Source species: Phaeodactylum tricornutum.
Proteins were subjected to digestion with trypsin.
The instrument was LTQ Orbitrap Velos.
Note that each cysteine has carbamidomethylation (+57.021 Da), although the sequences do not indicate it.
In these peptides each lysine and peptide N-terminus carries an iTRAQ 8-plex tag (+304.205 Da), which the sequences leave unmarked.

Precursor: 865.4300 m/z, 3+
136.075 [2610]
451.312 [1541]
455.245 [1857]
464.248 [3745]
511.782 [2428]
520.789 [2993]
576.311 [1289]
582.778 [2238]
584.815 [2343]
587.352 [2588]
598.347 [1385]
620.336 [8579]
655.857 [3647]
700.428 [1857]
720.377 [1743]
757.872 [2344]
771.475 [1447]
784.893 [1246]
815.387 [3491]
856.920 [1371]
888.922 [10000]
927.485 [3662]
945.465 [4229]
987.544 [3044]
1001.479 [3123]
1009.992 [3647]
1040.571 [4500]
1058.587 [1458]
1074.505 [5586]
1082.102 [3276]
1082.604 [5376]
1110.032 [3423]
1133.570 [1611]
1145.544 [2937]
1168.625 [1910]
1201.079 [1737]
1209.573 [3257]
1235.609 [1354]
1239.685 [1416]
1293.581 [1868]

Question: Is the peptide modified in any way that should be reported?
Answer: Yes. Reportable: oxidation on M16.

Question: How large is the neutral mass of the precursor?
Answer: 2593.268 Da, from (m/z − 1.00728) × 3.

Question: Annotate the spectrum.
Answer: 451.312 = y(1), 598.347 = y(2), 757.872 = y(10)^2, 815.387 = y(11)^2, 888.922 = y(12)^2, 945.465 = y(13)^2, 1009.992 = y(14)^2, 1074.505 = y(15)^2, 1110.032 = y(16)^2, 856.920 = y(12)-CH4SO^2, 1001.479 = y(14)-NH3^2, 136.075 = imm(Y)

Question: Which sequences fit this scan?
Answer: AAEEIFDSDYHTEALM[Oxidation]K (prob. 0.99)

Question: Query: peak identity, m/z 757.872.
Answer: m/z 757.872, ion y(10)^2, the last 10 residues (SDYHTEALMK), charge 2+.

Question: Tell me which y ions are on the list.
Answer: y1, y2, y10, y11, y12, y13, y14, y15 and y16.

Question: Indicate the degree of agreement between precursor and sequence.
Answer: That is an error of -5.8 ppm, since the calculated m/z is 865.4350.

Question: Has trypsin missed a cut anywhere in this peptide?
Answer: None were missed.